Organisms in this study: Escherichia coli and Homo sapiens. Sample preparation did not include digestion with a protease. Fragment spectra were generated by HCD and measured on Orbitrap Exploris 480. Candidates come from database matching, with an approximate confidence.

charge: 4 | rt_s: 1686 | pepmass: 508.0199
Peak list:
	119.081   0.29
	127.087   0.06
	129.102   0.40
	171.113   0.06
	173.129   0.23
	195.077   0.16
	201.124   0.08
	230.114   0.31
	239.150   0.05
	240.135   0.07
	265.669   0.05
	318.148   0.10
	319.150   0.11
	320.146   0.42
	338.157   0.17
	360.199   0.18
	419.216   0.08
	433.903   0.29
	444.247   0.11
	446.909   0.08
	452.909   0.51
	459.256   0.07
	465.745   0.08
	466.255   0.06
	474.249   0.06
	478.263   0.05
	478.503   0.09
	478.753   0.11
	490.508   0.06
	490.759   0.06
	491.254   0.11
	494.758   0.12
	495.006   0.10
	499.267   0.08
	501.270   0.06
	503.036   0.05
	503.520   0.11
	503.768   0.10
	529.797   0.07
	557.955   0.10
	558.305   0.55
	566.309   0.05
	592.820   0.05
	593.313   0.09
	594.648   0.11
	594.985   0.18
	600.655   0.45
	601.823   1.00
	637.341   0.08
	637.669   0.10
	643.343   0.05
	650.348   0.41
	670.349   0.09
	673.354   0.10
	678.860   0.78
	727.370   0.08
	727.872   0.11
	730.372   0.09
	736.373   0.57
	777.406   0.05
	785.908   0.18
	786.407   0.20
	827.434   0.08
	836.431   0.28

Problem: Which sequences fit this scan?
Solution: TQKTVDGPSGKLWRDGRGA
Conf.: secure, 99%
Could also be: none

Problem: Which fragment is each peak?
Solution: internal TV-CO at 173.129, internal TV at 201.124, b2 at 230.114, y4 at 360.199, y12 3+ at 433.903, internal KTVD at 444.247, y13 3+ at 452.909, b4 at 459.256, y8 2+ at 465.745, y14 3+ at 491.254, prec-H2O 4+ at 503.520, prec-NH3 4+ at 503.768, y9 2+ at 529.797, y16 3+ at 557.955, y10 2+ at 558.305, y11-H2O 2+ at 592.820, y11-NH3 2+ at 593.313, y17 3+ at 600.655, y11 2+ at 601.823, y18 3+ at 643.343, y12 2+ at 650.348, y13-NH3 2+ at 670.349, b6 at 673.354, y13 2+ at 678.860, y14-H2O 2+ at 727.370, y14-H2O 2+ isotope at 727.872, b7 at 730.372, y14 2+ at 736.373, y15 2+ at 785.908, y15 2+ isotope at 786.407, b8 at 827.434, y16 2+ at 836.431

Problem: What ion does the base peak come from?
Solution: m/z 601.823 corresponds to y11 2+, i.e. the last 11 residues (SGKLWRDGRGA), charge 2+.

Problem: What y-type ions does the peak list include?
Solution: y4, y8, y9, y10, y11, y12, y13, y14, y15, y16, y17 and y18.

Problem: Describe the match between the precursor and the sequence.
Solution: The calculated m/z equals 508.0198; accordingly, the error equals +0.2 ppm.

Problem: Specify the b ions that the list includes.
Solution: b2, b4, b6, b7 and b8.